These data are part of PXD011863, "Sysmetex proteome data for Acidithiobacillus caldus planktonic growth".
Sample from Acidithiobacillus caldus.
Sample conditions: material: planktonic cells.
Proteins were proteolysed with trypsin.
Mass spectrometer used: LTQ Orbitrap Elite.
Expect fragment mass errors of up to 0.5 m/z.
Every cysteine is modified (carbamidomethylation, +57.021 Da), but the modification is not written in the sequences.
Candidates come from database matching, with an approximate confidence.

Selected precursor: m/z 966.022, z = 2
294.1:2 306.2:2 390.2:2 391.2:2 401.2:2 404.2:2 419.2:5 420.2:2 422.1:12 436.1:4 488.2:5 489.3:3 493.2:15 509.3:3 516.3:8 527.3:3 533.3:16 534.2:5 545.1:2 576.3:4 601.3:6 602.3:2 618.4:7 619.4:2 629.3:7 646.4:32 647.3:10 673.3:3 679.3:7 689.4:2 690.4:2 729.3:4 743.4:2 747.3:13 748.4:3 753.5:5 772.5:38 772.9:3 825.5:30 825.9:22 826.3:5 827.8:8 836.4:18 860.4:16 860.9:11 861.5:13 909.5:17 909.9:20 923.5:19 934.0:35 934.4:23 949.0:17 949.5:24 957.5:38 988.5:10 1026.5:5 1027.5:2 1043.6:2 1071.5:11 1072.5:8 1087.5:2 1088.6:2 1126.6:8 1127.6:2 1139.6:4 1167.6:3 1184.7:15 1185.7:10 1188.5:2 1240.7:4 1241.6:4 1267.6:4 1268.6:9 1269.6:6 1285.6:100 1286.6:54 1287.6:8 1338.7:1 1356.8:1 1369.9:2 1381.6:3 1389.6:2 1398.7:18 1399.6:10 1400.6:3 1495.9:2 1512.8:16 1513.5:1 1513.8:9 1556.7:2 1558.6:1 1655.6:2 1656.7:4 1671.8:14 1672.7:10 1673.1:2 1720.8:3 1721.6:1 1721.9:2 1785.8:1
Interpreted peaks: b4-H2O (401.2), b4 (419.2), b5-NH3 (516.3), b5 (533.3), b5 isotope (534.2), y5 (576.3), a6 (618.4), b6-NH3 (629.3), b6 (646.4), b6 isotope (647.3), y6-NH3 (673.3), y6 (690.4), y7-H2O (729.3), b7 (743.4), y7 (747.3), y7 isotope (748.4), y15++ (825.5), b16++ (836.4), y8 (860.4), y16++ (860.9), y17++ (909.9), precursor-H2O++ (957.5), y9 (988.5), b10 (1071.5), b10 isotope (1072.5), b11-NH3 (1167.6), b11 (1184.7), b11 isotope (1185.7), y11 (1188.5), b12 (1241.6), y12-H2O (1267.6), y12-NH3 (1268.6), y12-NH3 isotope (1269.6), y12 (1285.6), y12 isotope (1286.6), b13-NH3 (1338.7), y13-NH3 (1381.6), y13 (1398.7), y13 isotope (1399.6), y14 (1512.8), b15 (1556.7), b16 (1671.8), b16 isotope (1672.7), y16 (1720.8), y16 isotope (1721.6)
First choice: IPAHNLPTVQLGNSNDLK
Match probability: 0.99
Molecular formula: C84H139N25O27 | Theoretical neutral mass: 1930.0272 Da | Bonds covered: 14 of 17 | Species: Acidithiobacillus caldus | Neutral mass: 1930.029 Da | Residues whose order the peaks leave open: T8-V9, S14-N15, L17-K18